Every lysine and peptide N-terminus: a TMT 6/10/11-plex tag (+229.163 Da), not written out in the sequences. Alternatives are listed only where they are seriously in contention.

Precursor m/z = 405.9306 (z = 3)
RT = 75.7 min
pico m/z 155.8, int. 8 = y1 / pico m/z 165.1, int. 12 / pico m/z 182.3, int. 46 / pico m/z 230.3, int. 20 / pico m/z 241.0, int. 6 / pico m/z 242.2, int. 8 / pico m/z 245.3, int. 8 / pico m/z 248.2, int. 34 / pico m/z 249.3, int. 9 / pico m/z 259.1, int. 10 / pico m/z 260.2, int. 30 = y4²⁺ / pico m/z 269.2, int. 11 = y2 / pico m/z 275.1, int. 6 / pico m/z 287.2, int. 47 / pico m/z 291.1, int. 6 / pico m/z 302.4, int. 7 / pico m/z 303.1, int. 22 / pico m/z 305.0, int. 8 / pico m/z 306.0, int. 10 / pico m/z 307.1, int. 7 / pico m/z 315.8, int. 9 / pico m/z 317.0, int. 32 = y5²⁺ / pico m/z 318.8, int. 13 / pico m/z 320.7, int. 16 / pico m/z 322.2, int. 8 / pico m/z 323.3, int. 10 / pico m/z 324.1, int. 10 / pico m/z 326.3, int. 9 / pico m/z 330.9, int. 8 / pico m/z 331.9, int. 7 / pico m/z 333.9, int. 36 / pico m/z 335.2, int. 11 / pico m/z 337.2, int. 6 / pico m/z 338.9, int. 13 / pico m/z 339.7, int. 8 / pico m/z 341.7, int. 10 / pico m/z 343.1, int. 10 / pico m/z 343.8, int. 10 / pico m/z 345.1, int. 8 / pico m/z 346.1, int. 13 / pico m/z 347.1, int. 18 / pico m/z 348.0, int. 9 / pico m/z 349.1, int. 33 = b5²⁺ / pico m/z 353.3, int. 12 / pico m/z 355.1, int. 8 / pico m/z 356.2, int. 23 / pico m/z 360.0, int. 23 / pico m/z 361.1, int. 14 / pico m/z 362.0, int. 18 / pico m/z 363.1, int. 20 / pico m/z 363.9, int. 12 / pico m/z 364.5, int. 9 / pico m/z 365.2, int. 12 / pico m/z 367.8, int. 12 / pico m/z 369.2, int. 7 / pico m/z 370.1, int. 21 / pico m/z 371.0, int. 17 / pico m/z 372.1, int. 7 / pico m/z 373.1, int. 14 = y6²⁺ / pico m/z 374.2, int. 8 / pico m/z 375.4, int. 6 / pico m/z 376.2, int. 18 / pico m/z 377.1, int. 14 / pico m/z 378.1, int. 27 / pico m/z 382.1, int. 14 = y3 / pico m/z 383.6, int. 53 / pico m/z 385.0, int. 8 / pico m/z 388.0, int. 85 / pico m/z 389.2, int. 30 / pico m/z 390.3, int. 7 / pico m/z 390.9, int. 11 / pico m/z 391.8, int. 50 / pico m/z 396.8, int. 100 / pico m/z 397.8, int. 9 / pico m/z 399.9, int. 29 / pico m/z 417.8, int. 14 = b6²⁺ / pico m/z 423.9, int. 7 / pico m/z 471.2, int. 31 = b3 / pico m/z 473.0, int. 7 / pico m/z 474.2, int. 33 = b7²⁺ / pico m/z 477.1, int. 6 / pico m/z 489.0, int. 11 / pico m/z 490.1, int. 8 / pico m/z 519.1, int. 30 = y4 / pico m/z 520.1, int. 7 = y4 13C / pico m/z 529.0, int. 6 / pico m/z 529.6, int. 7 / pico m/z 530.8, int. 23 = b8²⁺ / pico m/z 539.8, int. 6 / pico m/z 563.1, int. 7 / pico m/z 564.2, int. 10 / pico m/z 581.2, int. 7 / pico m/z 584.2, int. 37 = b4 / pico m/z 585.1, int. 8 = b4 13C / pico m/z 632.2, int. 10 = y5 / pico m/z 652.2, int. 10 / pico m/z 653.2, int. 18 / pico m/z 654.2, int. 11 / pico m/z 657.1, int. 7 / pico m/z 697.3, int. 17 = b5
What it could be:
  AAVLLHLLH (almost certain)
Formula: C55[13C]4H99N14[15N]O12; Monoisotopic mass: 1214.7702 Da; Share of listed intensity explained: 21%; Bond coverage: 6 of 8; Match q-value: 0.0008; Protein match: ATP-dependent RNA helicase DDX54 (DDX54, Q8TDD1); Position in protein: 324-332; Taxon: Homo sapiens; Neutral mass: 1214.770 Da; Order not shown by the fragments: A1-V3

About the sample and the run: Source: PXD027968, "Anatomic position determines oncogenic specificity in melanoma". Derived from Homo sapiens. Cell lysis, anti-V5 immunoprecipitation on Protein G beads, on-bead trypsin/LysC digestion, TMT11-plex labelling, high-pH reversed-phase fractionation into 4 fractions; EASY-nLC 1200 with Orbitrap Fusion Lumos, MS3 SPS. Conditions of this sample: strain: WM3918; material: melanoma cells; genotype: CRKL overexpression; extract: anti-V5 immunoprecipitation; multiplexed groups: V5-tagged CRKL bait (6 replicates) and untagged CRKL control (5 replicates). Digestion protease: trypsin. Setup: Orbitrap Fusion Lumos, CID. Fragment masses are of low resolution, good to about 0.5 m/z.